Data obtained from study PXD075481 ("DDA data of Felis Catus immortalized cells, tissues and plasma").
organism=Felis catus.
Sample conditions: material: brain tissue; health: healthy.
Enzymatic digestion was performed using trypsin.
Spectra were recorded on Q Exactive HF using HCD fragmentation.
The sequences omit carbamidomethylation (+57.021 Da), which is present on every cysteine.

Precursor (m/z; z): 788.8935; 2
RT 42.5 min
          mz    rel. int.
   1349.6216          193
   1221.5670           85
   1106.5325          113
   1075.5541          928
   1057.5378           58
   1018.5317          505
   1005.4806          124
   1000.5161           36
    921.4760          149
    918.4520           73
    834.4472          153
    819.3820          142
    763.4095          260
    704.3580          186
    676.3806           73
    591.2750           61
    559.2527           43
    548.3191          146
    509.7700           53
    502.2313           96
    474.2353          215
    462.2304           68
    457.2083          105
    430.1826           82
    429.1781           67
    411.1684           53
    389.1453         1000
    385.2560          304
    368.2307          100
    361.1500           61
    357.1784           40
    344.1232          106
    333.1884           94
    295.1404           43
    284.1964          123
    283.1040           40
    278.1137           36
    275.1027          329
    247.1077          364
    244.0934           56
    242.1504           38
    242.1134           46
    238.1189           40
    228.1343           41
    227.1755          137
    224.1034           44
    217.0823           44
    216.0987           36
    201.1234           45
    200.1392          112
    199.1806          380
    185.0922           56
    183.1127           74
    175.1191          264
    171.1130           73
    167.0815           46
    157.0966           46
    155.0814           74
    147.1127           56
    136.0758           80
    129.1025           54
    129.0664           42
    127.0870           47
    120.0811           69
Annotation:
- b3, 389.1453
- y10, 1075.5541
- y9, 1018.5317
- a2, 247.1077
- b2, 275.1027
- y3, 385.2560
- y1, 175.1191
- y6, 763.4095
- a4, 474.2353
- y7, 834.4472
- y8, 921.4760
- y4, 548.3191
- int. NI-CO, 200.1392
- y3-NH3, 368.2307
- b4, 502.2313
- immonium Y, 136.0758
- int. GP, 155.0814
- y5, 676.3806
- int. IG, 171.1130
- a3, 361.1500
- y10-H2O, 1057.5378
- int. PS, 185.0922
- y9^2+, 509.7700
- int. GP-CO, 127.0870
- int. PS-H2O, 167.0815
- int. PS-CO, 157.0966
- int. GPS, 242.1134
- int. GPS-H2O, 224.1034
- b5, 559.2527
- int. NI, 228.1343
- y9-H2O, 1000.5161
- int. SQ, 216.0987
- int. YN, 278.1137
Interpretation: (pyro)-QYNIGPSASQYPLR (very high, 99%)
Calculated monoisotopic mass: 1575.7682 Da | Explained intensity: 67% | Measured neutral mass: 1575.772 Da | Residues the ladder does not order: Q1-Y2, P12-L13
Further peaks fit a co-eluting peptide: ILGADTSVDLEETGR (2+), giving b2 227.1755, b3 284.1964, y3 333.1884, y4 462.2304, y5 591.2750, y6 704.3580, y7 819.3820, y8 918.4520, y9 1005.4806, y10 1106.5325, y11 1221.5670, y13 1349.6216